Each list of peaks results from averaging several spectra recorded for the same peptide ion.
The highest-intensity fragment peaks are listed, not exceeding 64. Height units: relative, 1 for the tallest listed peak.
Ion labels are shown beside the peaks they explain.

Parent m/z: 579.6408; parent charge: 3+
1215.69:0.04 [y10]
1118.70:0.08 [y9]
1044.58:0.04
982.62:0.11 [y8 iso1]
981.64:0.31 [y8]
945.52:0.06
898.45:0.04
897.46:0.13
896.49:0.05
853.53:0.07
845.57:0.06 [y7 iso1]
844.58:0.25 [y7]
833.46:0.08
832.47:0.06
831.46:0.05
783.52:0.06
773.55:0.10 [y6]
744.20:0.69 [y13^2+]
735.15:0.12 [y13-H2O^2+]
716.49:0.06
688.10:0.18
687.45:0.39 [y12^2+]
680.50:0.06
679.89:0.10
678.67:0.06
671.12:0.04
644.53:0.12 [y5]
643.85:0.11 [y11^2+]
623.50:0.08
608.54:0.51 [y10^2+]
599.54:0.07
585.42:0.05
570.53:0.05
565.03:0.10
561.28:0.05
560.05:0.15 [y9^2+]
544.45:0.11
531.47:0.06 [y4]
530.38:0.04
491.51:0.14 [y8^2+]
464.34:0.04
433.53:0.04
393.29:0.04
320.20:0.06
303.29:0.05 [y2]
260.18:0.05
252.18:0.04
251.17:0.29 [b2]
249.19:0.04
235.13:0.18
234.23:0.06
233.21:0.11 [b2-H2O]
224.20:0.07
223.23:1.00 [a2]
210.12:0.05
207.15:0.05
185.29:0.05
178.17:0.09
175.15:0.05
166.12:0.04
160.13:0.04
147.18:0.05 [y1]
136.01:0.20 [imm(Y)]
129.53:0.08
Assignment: SYLSAPHHAELVERK
Confidence: almost certain
Mods: none
Elemental formula: C77H121N23O23
Calculated mass: 1735.9006 Da
Order not shown by the fragments: S1-Y2, V12-E13

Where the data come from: Sample source (organism): Zea mays. Acquired with HCD fragmentation. The fragment scans are low resolution (about ±0.5 m/z).